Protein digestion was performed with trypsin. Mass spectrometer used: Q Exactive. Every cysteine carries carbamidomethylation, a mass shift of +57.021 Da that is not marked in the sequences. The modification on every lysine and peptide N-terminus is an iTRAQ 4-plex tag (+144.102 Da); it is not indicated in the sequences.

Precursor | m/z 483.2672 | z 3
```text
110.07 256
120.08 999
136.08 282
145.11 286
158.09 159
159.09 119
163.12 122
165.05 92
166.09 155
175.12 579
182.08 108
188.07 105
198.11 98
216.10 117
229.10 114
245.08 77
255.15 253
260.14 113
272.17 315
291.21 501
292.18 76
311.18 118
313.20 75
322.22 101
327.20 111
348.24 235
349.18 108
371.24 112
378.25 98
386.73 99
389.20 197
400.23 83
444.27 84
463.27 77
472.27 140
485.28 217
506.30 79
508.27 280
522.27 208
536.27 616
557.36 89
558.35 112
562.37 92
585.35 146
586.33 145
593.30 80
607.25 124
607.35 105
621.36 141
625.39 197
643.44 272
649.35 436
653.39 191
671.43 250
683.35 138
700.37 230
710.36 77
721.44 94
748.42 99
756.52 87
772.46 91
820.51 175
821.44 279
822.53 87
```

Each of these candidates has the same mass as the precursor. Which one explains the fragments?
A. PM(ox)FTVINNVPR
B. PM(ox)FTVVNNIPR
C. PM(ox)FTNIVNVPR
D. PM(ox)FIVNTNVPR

Answer: D (PM(ox)FIVNTNVPR). Matches among the b and y ions: 6 for A, 4 for B, 6 for C and 11 for D.

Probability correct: 0.99
Fragment matches: {"120.08": "immonium F", "536.27": "b3+", "175.12": "y1+", "649.35": "b4+", "272.17": "y2+", "145.11": "tag ion", "508.27": "a3+", "255.15": "y2-NH3+", "700.37": "y6+", "485.28": "y4+", "389.20": "b2+", "158.09": "y1-NH3+", "585.35": "b4-CH4SO+", "586.33": "y5+", "621.36": "a4+", "472.27": "b3-CH4SO+", "683.35": "y6-NH3+", "216.10": "int NT", "371.24": "y3+", "748.42": "b5+", "400.23": "y7++"}